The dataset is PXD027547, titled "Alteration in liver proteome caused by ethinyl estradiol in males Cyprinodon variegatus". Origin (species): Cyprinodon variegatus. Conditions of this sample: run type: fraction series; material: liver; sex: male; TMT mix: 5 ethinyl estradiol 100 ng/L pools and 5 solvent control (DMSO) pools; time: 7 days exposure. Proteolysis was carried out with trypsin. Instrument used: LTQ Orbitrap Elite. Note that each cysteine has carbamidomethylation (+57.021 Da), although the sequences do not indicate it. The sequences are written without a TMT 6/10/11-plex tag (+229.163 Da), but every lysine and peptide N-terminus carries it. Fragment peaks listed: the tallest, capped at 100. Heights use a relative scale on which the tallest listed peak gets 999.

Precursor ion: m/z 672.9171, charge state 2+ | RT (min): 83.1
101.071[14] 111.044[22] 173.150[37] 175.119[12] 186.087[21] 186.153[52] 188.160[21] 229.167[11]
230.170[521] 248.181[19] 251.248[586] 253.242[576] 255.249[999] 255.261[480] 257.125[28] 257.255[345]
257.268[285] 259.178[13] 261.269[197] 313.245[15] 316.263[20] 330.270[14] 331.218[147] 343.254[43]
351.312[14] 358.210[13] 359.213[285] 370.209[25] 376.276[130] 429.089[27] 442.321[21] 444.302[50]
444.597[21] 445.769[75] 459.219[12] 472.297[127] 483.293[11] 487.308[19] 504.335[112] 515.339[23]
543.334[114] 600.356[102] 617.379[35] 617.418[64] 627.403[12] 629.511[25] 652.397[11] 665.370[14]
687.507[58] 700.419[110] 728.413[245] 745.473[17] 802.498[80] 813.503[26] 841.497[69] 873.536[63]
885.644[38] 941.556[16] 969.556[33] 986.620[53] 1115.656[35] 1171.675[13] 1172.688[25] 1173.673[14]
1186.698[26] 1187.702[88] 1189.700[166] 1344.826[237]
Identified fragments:
y1: 376.276
y2: 504.335
y3: 617.418
y4: 745.473
y5: 802.498
y6: 873.536
y7: 986.620
b1: 359.213
b2: 472.297
b3: 543.334
b4: 600.356
b5: 728.413
b6: 841.497
b7: 969.556
y2-NH3: 487.308
a1: 331.218
a2: 444.302
a3: 515.339
a5: 700.419
a6: 813.503
a7: 941.556
prec: 1344.826
internal AGQ: 257.125
internal QIQ: 370.209
imm Q: 101.071
cleaved tag: 230.170
Sequence: ELAGQIQK (prob. 99%)
PTMs: only the fixed ones; Calculated monoisotopic mass: 1343.8178 Da; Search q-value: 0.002; Organism: Cyprinodon variegatus; Measured neutral mass: 1343.820 Da